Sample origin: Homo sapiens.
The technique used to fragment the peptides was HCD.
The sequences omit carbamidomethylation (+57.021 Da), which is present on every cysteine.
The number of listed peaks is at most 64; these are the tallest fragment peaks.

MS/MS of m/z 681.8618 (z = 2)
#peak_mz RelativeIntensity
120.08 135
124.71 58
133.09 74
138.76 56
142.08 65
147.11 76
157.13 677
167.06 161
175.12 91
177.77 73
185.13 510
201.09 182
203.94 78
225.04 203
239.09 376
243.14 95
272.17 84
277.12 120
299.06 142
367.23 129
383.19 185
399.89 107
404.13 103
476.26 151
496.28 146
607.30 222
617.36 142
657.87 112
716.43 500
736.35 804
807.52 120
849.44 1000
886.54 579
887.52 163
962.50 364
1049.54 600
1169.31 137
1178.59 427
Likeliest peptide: ALESLIEMGFPR
Match probability: 99%
Formula: C61H99N15O18S; Theoretical neutral mass: 1361.7013 Da; Mass error: +5.7 ppm; Matched intensity: 55%; Bond coverage: 8 of 11; Protein: UBX domain-containing protein 1 (UBXN1, Q04323); Location: 6-17; Taxon: Homo sapiens; Precursor neutral mass: 1361.709 Da
Peaks accounted for:
immonium F 120.08
a2 157.13
y1 175.12
b2 185.13
internal-LE 243.14
y2 272.17
b4-18 383.19
y4 476.26
b5-18 496.28
y5 607.30
y6 736.35
y7 849.44
y9 1049.54
y10 1178.59